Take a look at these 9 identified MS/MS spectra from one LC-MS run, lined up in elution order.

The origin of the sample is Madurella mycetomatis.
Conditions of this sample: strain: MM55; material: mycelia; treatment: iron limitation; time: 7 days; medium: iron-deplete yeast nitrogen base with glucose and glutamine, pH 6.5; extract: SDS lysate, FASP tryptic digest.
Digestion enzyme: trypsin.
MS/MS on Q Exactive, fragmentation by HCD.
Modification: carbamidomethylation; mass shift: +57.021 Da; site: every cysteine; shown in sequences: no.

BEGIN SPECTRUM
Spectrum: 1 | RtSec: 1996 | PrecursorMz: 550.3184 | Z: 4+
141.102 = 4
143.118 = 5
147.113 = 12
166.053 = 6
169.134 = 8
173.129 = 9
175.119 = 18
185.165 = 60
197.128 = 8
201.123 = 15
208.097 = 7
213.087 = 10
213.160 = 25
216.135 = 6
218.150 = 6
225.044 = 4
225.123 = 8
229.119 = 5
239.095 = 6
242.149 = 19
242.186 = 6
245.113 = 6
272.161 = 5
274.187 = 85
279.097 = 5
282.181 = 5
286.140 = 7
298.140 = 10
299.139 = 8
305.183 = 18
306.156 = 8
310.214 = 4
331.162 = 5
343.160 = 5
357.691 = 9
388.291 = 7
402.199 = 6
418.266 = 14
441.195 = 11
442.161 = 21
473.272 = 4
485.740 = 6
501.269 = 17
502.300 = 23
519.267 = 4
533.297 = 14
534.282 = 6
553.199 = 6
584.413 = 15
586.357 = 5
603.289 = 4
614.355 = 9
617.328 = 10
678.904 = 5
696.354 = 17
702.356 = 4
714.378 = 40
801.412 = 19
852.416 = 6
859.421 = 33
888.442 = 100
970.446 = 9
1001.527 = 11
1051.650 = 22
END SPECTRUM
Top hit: SKDAVIIDPAHPAEVAPVLKK (confidence 90%)
Modifications: none | Elemental formula: C100H168N26O29 | Matched intensity: 13% | Bond coverage: 10 of 20 | From protein: hydroxyacylglutathione hydrolase (MMYC01_204199, A0A175W4D4) | Protein positions: 25-45
Annotated peaks:
- 147.113: y1
- 216.135: b2
- 331.162: b3
- 388.291: y3
- 402.199: b4
- 473.272: a5
- 501.269: b5
- 584.413: y5
- 586.357: a6
- 614.355: b6
- 678.904: y13++
- 1051.650: y10

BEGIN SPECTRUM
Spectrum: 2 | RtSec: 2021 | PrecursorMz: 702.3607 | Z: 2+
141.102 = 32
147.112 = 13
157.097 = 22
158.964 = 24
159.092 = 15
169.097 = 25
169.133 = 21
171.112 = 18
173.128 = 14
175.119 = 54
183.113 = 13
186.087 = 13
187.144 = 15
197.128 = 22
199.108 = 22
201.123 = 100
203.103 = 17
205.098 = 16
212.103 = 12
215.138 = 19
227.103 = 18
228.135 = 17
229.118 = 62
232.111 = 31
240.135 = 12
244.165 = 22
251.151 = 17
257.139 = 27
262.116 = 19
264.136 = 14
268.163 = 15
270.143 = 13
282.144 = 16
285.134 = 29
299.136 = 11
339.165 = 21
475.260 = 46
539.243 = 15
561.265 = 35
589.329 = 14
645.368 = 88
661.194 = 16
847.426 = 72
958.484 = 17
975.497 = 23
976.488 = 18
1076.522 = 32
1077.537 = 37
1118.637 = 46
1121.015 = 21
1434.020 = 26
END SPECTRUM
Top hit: DLVTQSDGIAQTR (confidence 99%)
Modifications: none | Elemental formula: C57H98N18O23 | Matched intensity: 36% | Bond coverage: 7 of 12 | From protein: Hexaprenyl pyrophosphate synthase, mitochondrial (MMYC01_206168, A0A175VYV3) | Protein positions: 402-414
Annotated peaks:
- 175.119: y1
- 201.123: a2
- 229.118: b2
- 475.260: y4
- 645.368: y6
- 847.426: y8
- 975.497: y9
- 1076.522: y10

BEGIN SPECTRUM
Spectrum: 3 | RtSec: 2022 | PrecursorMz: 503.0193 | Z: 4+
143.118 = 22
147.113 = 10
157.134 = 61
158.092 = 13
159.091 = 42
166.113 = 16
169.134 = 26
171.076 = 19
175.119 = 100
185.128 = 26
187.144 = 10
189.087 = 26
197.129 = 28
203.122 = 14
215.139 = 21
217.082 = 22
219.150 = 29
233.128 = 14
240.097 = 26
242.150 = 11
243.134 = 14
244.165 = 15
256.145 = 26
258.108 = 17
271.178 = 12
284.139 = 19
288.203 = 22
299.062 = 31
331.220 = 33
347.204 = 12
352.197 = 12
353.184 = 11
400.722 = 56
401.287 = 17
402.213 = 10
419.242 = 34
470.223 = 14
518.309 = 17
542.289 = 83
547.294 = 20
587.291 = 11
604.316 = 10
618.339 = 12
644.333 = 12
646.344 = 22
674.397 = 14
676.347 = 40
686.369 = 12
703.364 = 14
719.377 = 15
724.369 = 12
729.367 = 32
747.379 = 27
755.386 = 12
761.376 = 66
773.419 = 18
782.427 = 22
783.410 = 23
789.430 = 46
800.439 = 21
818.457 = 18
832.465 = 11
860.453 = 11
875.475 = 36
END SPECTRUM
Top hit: ALEQLQKDPWPVASDRR (confidence 99%)
Modifications: none | Elemental formula: C88H141N27O27 | Matched intensity: 34% | Bond coverage: 7 of 16 | From protein: Protein transport protein SEC23 (MMYC01_205844, A0A175W4P8) | Protein positions: 247-263
Annotated peaks:
- 157.134: a2
- 158.092: y1-NH3
- 159.091: immonium W
- 166.113: y2++
- 175.119: y1
- 185.128: b2
- 331.220: y2
- 352.197: y6++
- 400.722: y7++
- 470.223: internal PVASD
- 542.289: y9++
- 587.291: y5-NH3
- 604.316: y5
- 783.410: y7-NH3
- 800.439: y7

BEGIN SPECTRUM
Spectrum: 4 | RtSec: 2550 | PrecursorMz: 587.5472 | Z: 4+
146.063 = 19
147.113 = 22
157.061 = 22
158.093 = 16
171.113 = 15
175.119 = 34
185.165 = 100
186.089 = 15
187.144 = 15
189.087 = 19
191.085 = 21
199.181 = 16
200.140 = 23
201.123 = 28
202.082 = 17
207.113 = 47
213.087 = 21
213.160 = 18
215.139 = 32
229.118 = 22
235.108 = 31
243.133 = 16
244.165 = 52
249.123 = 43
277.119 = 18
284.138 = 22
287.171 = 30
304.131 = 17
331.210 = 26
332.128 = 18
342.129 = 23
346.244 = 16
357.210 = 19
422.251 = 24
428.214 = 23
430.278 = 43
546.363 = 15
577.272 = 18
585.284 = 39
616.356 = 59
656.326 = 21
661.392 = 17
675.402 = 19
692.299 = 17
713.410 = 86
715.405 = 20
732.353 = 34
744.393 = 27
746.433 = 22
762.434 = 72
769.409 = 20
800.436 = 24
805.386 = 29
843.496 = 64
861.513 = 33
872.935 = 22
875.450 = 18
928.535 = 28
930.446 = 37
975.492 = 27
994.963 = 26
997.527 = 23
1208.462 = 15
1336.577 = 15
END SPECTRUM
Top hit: MSSSDPDSKIDLLDPAETVAKK (confidence 90%)
Modifications: none | Elemental formula: C99H167N25O38S | Matched intensity: 15% | Bond coverage: 6 of 21 | From protein: Tyrosine--tRNA ligase (MMYC01_207742, A0A175VWQ8) | Protein positions: 223-244
Annotated peaks:
- 147.113: y1
- 191.085: a2
- 346.244: y3
- 422.251: y8++
- 546.363: y5
- 675.402: y6
- 746.433: y7
- 762.434: y14-NH3++
- 843.496: y8

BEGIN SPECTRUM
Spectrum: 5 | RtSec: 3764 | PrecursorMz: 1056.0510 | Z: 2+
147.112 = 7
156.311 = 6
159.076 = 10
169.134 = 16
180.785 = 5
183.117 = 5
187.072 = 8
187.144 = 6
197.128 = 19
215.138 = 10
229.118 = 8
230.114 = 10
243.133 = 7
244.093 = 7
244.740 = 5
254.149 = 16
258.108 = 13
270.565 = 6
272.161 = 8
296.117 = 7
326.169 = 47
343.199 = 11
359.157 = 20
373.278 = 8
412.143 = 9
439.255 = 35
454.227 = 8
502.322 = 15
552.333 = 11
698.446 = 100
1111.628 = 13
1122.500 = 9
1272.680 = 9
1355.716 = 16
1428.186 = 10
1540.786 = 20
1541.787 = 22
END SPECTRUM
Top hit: LTGAEVGEGGEGGEGIPVELLK (confidence 90%)
Modifications: none | Elemental formula: C91H151N23O34 | Matched intensity: 81% | Bond coverage: 9 of 21 | From protein: TIP41-like protein (MMYC01_202576, A0A175W575) | Protein positions: 140-161
Annotated peaks:
- 147.112: y1
- 159.076: internal TG
- 187.072: internal GE
- 187.144: a2
- 197.128: b2-H2O
- 215.138: b2
- 229.118: internal EV
- 230.114: internal TGA
- 243.133: internal EL
- 244.093: internal GEG
- 254.149: b3-H2O
- 258.108: internal GAE
- 272.161: b3
- 326.169: internal PVE
- 343.199: b4
- 359.157: internal TGAE
- 373.278: y3
- 439.255: internal IPVE
- 454.227: b5-H2O
- 502.322: y4
- 552.333: internal PVELL
- 698.446: y6
- 1111.628: y11
- 1540.786: y16
- 1541.787: y16 13C

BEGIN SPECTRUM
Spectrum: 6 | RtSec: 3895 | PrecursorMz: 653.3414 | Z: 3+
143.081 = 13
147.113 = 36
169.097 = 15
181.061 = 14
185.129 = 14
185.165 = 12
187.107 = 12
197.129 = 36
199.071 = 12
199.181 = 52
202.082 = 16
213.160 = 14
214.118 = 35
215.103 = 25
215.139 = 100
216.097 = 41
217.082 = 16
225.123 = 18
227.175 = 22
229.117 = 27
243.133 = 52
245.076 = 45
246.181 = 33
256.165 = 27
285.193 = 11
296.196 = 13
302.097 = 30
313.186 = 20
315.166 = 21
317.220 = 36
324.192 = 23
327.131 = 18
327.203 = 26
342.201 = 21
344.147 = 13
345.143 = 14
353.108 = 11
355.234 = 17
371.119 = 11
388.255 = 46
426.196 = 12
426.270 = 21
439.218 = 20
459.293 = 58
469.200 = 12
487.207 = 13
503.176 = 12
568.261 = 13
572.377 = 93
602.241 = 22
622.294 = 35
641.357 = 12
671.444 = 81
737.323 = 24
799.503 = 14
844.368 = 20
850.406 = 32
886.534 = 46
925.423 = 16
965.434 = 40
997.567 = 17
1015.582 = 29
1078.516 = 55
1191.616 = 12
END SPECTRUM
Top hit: ELVDEGSNVESQVLAAAVK (confidence 99%)
Modifications: none | Elemental formula: C83H140N22O32 | Matched intensity: 72% | Bond coverage: 13 of 18 | From protein: Formyltetrahydrofolate deformylase (MMYC01_203335, A0A175W9U7) | Protein positions: 247-265
Annotated peaks:
- 143.081: internal AA
- 147.113: y1
- 185.129: internal LA
- 185.165: internal LV-CO
- 187.107: internal VD-CO
- 199.071: internal ES-H2O
- 202.082: internal SN
- 213.160: internal LV
- 214.118: internal NV
- 215.103: internal VD
- 215.139: a2
- 216.097: internal SQ
- 217.082: internal ES
- 225.123: b2-H2O
- 229.117: internal VE
- 243.133: b2
- 245.076: internal DE
- 246.181: y2
- 256.165: internal LAA
- 302.097: internal DEG
- 313.186: internal AAAV
- 315.166: internal SQV
- 317.220: y3
- 324.192: b3-H2O
- 327.131: internal ESQ-H2O
- 327.203: internal LAAA
- 342.201: b3
- 344.147: internal VDE
- 345.143: internal ESQ
- 355.234: internal VLAA
- 388.255: y4
- 439.218: b4-H2O
- 459.293: y5
- 568.261: b5-H2O
- 572.377: y6
- 671.444: y7
- 799.503: y8
- 844.368: b8
- 886.534: y9
- 925.423: b9-H2O
- 997.567: y10-H2O
- 1015.582: y10
Another precursor seems to contribute: ILLDLDENFGR (2+), giving b2 227.175, y5 622.294, y6 737.323, y7 850.406, y8 965.434, y9 1078.516

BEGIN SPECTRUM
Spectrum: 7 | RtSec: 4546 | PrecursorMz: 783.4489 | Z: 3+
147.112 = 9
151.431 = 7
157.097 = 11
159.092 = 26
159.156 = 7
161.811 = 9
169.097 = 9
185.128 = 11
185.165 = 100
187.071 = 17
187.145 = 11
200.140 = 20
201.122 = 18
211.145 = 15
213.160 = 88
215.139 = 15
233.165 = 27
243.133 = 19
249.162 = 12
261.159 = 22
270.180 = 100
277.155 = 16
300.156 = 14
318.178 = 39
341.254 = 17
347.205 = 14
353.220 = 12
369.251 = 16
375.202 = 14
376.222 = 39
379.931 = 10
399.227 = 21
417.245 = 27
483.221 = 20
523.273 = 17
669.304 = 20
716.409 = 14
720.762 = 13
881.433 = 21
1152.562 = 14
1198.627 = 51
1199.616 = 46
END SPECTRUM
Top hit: VLGVIEGVLAAKPADAQWLVGNK (confidence 90%)
Modifications: none | Elemental formula: C108H178N28O30 | Matched intensity: 68% | Bond coverage: 9 of 22 | From protein: glutathione transferase (MMYC01_203051, A0A175W609) | Protein positions: 146-168
Annotated peaks:
- 147.112: y1
- 157.097: internal GV
- 159.092: immonium W
- 169.097: internal PA
- 185.128: internal LA
- 185.165: a2
- 187.071: internal EG
- 200.140: internal AK
- 213.160: b2
- 215.139: internal IE-CO
- 243.133: internal IE
- 261.159: y2
- 270.180: b3
- 300.156: internal IEG
- 318.178: y3
- 341.254: a4
- 369.251: b4
- 399.227: internal GVIE
- 417.245: y4
- 483.221: internal PADAQ
- 669.304: internal PADAQW
- 716.409: y6
- 1198.627: y11

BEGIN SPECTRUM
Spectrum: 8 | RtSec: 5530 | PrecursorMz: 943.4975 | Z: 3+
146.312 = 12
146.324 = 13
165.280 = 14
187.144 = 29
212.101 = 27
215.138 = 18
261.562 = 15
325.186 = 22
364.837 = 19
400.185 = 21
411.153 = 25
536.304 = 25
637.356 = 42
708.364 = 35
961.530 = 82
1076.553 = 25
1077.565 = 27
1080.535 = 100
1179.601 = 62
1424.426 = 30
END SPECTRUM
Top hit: TLEAGHVESVGVIVDFVDPNLTEFIK (confidence 90%)
Modifications: none | Elemental formula: C129H202N30O41 | Matched intensity: 77% | Bond coverage: 8 of 25 | From protein: Peptide hydrolase (MMYC01_207169, A0A175VYK0) | Protein positions: 287-312
Annotated peaks:
- 187.144: a2
- 212.101: internal PN
- 215.138: b2
- 325.186: internal PNL
- 536.304: y4
- 637.356: y5
- 708.364: b7
- 961.530: y8
- 1076.553: y9
- 1077.565: y9 13C
- 1080.535: b11
- 1179.601: b12

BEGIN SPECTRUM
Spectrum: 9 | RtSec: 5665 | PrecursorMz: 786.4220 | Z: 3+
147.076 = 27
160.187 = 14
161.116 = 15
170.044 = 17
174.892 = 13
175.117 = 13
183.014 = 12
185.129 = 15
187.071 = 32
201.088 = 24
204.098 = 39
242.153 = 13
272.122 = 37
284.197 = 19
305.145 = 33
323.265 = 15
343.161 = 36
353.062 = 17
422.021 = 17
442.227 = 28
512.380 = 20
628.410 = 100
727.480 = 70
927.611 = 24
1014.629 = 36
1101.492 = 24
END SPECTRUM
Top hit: GKDDNVETIEIESSLVGLIIGR (confidence 90%)
Modifications: none | Elemental formula: C101H173N27O37 | Matched intensity: 45% | Bond coverage: 6 of 21 | From protein: Far upstream element-binding protein 2 (MMYC01_201497, A0A175WEF1) | Protein positions: 204-225
Annotated peaks:
- 175.117: y1
- 284.197: internal GLI
- 343.161: internal NVE
- 628.410: y6
- 727.480: y7
- 927.611: y9
- 1014.629: y10
- 1101.492: b10